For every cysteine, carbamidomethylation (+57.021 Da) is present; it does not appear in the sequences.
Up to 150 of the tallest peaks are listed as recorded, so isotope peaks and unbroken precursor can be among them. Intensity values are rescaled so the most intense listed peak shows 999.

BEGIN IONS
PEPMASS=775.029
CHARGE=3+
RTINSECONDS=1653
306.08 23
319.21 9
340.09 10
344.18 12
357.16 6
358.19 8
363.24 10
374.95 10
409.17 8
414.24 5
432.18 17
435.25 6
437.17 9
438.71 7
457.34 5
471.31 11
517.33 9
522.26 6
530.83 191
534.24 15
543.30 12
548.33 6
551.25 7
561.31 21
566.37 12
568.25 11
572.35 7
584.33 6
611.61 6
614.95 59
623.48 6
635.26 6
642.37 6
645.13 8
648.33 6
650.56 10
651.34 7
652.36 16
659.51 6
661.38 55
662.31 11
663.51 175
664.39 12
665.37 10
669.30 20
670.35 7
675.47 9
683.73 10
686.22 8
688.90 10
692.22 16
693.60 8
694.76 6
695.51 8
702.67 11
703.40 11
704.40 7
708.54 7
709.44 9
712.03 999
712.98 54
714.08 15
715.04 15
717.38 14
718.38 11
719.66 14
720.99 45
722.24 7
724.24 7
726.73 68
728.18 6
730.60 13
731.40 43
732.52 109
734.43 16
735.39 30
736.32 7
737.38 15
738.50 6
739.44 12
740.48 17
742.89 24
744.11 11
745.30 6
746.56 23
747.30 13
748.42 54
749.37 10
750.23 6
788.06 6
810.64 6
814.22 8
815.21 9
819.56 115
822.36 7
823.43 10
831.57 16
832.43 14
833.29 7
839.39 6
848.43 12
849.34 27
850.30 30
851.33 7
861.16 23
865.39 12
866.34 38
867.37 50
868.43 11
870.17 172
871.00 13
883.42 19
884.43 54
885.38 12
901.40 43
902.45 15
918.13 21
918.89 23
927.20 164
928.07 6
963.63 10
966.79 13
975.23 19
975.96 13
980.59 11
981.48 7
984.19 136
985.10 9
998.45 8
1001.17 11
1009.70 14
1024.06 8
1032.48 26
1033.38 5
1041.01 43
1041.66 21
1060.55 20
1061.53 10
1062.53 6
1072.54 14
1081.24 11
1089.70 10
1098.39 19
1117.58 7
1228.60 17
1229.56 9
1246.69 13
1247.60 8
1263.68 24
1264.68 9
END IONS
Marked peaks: y(2) (306.08); y(5) (661.38); y(6) (748.42); y(9)^2 (530.83); y(11)^2 (614.95); y(12)^2 (663.51); y(13)^2 (712.03); y(15)^2 (819.56); y(16)^2 (870.17); y(17)^2 (927.20); y(18)^2 (984.19); y(19)^2 (1041.01); y(20)^3 (732.52); b(9) (901.40); b(13) (1263.68); y(6)-NH3 (731.40); y(16)-H2O^2 (861.16); y(17)-H2O^2 (918.13); b(9)-NH3 (884.43); y(5) M+1 (662.31); y(6) M+1 (749.37); b(9)-NH3 M+1 (885.38); b(9) M+1 (902.45); b(13) M+1 (1264.68)
Candidates, best first:
- GANNNNTTNPPPAPSKSPEEMR (99%)
Chemical formula: C94H151N31O36S
Precursor neutral mass: 2322.065 Da

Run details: The study's record names Mus musculus and Rattus norvegicus. Recorded for this sample: material: brain membrane fraction; treatment: affinity purification with anti-NRX1-3; method: Orbitrap Elite, CID top10. enzyme=trypsin. Fragment tolerance: 0.5 m/z.